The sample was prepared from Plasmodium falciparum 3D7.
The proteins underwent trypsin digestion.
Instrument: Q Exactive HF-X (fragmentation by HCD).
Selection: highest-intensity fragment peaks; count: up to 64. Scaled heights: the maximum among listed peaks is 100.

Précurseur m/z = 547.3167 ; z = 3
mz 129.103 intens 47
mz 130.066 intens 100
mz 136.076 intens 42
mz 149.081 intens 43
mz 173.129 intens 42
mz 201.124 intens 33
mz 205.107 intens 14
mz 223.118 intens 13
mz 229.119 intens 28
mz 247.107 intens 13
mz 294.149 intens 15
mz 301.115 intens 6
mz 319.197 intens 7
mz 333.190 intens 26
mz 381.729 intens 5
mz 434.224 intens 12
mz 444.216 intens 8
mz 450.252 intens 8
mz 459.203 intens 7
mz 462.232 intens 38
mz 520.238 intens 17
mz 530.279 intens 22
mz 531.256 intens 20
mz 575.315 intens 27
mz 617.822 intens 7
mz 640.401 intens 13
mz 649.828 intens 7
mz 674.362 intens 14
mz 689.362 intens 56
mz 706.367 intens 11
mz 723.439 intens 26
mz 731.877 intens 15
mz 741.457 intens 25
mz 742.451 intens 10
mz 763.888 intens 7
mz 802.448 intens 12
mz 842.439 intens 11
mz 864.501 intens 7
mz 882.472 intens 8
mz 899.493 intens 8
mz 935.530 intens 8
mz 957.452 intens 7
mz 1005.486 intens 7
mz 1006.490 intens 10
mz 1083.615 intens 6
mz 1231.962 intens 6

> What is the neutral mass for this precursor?
That works out to 1638.928 Da: (m/z − 1.00728) × 3.

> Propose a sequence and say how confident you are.
GLDKILTPLNIEGTR - confident, 99%

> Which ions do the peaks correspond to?
- 333.190: y3
- 462.232: y4
- 575.315: y5
- 689.362: y6
- 802.448: y7
- 899.493: y8
- 450.252: y8(2+)
- 640.401: b6
- 741.457: b7
- 444.216: y4-H2O
- 882.472: y8-NH3
- 723.439: b7-H2O

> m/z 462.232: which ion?
You are looking at y4 at m/z 462.232, which corresponds to the last 4 residues (EGTR), charge 1+.

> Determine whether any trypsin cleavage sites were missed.
Count: 1. Location: after K4.

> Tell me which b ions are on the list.
b6 and b7.